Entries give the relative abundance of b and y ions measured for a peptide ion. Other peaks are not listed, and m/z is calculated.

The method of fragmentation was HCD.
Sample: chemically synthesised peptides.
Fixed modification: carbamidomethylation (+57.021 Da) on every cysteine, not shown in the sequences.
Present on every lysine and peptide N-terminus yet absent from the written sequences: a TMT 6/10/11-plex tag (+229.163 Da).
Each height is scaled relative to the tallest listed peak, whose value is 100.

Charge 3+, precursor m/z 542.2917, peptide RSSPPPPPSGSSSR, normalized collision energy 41
175.119/6% = y1
193.639/3% = b1++
237.155/2% = b2++
280.671/6% = b3++
329.198/17% = b4++
339.164/2% = y7++
377.724/100% = b5++
386.271/2% = b1
387.691/6% = y8++
426.250/26% = b6++
436.215/3% = y4
474.777/5% = b7++
484.743/1% = y10++
493.237/2% = y5
560.335/2% = b3
580.269/6% = y6
677.321/27% = y7
774.374/29% = y8
871.427/14% = y9
968.480/2% = y10

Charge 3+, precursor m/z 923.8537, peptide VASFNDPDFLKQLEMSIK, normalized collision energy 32
329.239/50% = b1
376.276/42% = y1
400.276/25% = b2
487.308/17% = b3
489.360/8% = y2
576.392/17% = y3
707.432/17% = y4
717.941/8% = y8++
836.475/17% = y5
846.972/8% = b11++
848.018/42% = y10++
863.446/100% = b6
911.001/8% = b12++
949.559/8% = y6
954.057/67% = y12++
1075.526/17% = b8

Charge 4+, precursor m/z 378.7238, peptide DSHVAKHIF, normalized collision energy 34
166.086/28% = y1
279.170/9% = y2
285.148/93% = b3++
334.682/40% = b4++
345.197/62% = b1
360.889/2% = y7+++
366.222/71% = b6+++
370.200/32% = b5++
389.899/2% = y8+++
411.908/19% = b7+++
416.229/2% = y3
422.766/3% = y5++
432.229/35% = b2
472.300/4% = y6++
548.829/100% = b6++
569.288/69% = b3
617.359/3% = b7++
668.357/6% = b4
739.394/4% = b5

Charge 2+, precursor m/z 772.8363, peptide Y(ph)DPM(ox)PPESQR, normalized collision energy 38
175.119/19% = y1
303.178/4% = y2
390.210/20% = y3
473.200/11% = b1
519.252/1% = y4
588.227/100% = b2
616.305/6% = y5
685.280/7% = b3
713.358/42% = y6
832.315/13% = b4
957.446/20% = y8
1155.463/2% = b7

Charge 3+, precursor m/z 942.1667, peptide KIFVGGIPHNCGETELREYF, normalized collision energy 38
166.086/6% = y1
294.218/5% = b1++
350.760/12% = b2++
424.294/21% = b3++
473.828/9% = b4++
502.339/25% = b5++
530.850/100% = b6++
587.392/46% = b7++
614.293/5% = y4
635.918/3% = b8++
700.512/15% = b2
704.447/5% = b9++
727.377/21% = y5
777.836/14% = y12++
826.362/10% = y13++
847.581/15% = b3
856.420/3% = y6
946.649/12% = b4
957.468/8% = y7
1003.670/12% = b5
1060.692/53% = b6
1143.532/13% = y9
1173.776/23% = b7
1303.562/16% = y10
1417.605/26% = y11
1554.664/5% = y12
1651.717/9% = y13

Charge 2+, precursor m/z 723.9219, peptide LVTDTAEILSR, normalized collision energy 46
175.119/89% = y1
262.151/22% = y2
343.254/100% = b1
375.235/15% = y3
442.323/44% = b2
488.319/43% = y4
503.264/1% = y9++
543.370/18% = b3
658.397/75% = b4
688.399/11% = y6
759.445/47% = b5
789.446/59% = y7
830.482/41% = b6
904.473/7% = y8
959.525/45% = b7
1005.521/9% = y9
1072.609/3% = b8
1104.589/10% = y10